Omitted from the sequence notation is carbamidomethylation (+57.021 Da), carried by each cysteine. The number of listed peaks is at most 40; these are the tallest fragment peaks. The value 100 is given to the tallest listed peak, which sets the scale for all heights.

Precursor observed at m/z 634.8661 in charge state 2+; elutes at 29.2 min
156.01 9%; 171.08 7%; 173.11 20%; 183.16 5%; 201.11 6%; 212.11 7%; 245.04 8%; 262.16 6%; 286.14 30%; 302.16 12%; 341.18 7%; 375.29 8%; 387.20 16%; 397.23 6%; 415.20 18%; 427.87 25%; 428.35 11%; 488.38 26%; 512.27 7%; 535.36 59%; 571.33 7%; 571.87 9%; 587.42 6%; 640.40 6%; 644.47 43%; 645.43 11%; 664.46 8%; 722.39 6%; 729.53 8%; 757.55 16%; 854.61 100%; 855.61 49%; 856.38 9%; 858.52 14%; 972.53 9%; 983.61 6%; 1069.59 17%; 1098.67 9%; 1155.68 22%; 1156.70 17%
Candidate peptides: {"IGDEPIGVIISR": "almost certain, 99%"}
Chemical formula: C56H97N15O18
Monoisotopic mass: 1267.7136 Da
Cleavages seen: 10 of 11
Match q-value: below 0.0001
Source protein: histidine kinase (Nmar_1766, A9A3W2)
Protein positions: 183-194
Order taken from the database: S11-R12
Labelled peaks:
156.01 9% "none"; 171.08 7% "b2"; 173.11 20% "none"; 183.16 5% "none"; 201.11 6% "none"; 212.11 7% "none"; 245.04 8% "none"; 262.16 6% "y2"; 286.14 30% "b3"; 302.16 12% "none"; 341.18 7% "none"; 375.29 8% "y3"; 387.20 16% "a4"; 397.23 6% "b4-H2O"; 415.20 18% "b4"; 427.87 25% "y8++"; 428.35 11% "none"; 488.38 26% "y4"; 512.27 7% "b5"; 535.36 59% "none"; 571.33 7% "none"; 571.87 9% "none"; 587.42 6% "y5"; 640.40 6% "none"; 644.47 43% "y6"; 645.43 11% "y6 isotope"; 664.46 8% "b7-H2O"; 722.39 6% "none"; 729.53 8% "none"; 757.55 16% "y7"; 854.61 100% "y8"; 855.61 49% "y8 isotope"; 856.38 9% "none"; 858.52 14% "none"; 972.53 9% "none"; 983.61 6% "y9"; 1069.59 17% "none"; 1098.67 9% "y10"; 1155.68 22% "y11"; 1156.70 17% "y11 isotope"

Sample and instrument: Sample from Nitrosopumilus maritimus SCM1. Sample conditions: strain: SCM1; material: whole cells; medium: trace metal clean medium with 1 mM ammonia. The peptides come from proteins digested with trypsin. Mass spectrometer used: Orbitrap Fusion. The fragment scans are low resolution (about ±0.5 m/z).